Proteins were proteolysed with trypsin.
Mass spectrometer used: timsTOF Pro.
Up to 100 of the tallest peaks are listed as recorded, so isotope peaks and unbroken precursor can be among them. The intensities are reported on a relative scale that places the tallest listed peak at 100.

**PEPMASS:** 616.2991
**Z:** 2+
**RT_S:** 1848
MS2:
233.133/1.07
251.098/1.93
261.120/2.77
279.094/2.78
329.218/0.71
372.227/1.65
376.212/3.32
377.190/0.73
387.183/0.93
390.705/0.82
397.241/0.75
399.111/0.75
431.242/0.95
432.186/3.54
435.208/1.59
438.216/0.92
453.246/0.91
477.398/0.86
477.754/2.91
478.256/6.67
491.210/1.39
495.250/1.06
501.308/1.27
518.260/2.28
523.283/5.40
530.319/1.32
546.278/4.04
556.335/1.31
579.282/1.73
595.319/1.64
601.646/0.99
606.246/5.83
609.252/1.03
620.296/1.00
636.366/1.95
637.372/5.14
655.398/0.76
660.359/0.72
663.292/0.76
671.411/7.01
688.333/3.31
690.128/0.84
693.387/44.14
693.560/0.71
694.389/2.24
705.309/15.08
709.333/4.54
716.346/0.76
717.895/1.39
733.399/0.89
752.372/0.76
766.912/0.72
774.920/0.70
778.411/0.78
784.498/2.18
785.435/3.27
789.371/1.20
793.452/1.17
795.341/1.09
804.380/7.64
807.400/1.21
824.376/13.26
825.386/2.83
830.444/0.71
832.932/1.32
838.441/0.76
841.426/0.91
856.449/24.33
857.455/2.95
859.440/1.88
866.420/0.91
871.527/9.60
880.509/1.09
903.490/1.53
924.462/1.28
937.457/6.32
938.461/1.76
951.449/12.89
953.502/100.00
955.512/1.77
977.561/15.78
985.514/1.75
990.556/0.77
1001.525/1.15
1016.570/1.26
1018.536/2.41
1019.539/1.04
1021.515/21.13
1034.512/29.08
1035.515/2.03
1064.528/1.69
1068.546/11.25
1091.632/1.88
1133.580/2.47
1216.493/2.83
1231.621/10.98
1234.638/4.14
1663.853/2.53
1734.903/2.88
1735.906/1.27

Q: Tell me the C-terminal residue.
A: Lysine, written K.

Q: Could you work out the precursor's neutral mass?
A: 1230.584 Da, calculated as (m/z − 1.00728) × 2.

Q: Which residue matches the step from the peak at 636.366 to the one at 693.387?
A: Gap of 57.021 observed, consistent with residue mass 57.021 for glycine (G).

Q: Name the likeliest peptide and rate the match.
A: YDPYGLFQTK
Match confidence: 99%
Competing matches: none close

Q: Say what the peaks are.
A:
953.502: y8
693.387: y6
856.449: y7
523.283: y4
376.212: y3
857.455: y7 iso1
279.094: b2
261.120: int(PY)
694.389: y6 iso1
636.366: y5
251.098: a2
838.441: y7-H2O

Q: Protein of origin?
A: FAD-binding PCMH-type domain-containing protein (PDIGIT_LOCUS2722, A0A9W4U5B7), residues 484 to 493.

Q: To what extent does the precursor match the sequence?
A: The theoretical m/z is 616.3033, which gives an error of -6.8 ppm.

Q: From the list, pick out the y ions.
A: y3, y4, y5, y6, y7 and y8.

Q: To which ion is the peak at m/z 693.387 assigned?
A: m/z 693.387 corresponds to y6, i.e. the last 6 residues (GLFQTK), charge 1+.